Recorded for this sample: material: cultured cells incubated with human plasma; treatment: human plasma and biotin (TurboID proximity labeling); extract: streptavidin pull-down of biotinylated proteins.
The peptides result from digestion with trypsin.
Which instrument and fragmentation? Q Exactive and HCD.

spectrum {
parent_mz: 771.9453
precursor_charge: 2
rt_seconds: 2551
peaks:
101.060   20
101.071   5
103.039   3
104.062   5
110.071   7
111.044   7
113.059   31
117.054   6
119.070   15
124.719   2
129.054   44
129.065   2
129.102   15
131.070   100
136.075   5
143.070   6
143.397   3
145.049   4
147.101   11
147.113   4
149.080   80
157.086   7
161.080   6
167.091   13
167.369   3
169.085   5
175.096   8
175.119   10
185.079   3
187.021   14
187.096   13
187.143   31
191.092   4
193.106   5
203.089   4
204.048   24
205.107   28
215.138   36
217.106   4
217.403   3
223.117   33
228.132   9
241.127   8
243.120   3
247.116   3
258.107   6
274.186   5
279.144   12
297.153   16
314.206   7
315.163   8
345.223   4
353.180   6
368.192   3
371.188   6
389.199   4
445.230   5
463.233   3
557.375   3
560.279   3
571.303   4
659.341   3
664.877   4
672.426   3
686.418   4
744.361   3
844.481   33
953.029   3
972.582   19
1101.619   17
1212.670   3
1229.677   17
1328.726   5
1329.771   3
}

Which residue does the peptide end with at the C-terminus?
Arginine (R).

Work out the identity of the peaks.
y1 (175.119), y2 (274.186), y3 (345.223), y5 (557.375), y6 (686.418), y8 (844.481), y9 (972.582), y10 (1101.619), y11 (1229.677), y12^2 (664.877), b2 (215.138), b3 (314.206), b5 (571.303), a2 (187.143), int EKG-H2O (297.153), int EKG (315.163), Imm-Q (101.071)

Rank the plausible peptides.
TLVQEKGTEVLAVR
Estimated confidence: very strong

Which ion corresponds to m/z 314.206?
The ion observed at m/z 314.206 is b3. It represents the first 3 residues (TLV), charge 1+.

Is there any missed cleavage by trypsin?
Uncut after K6; total 1.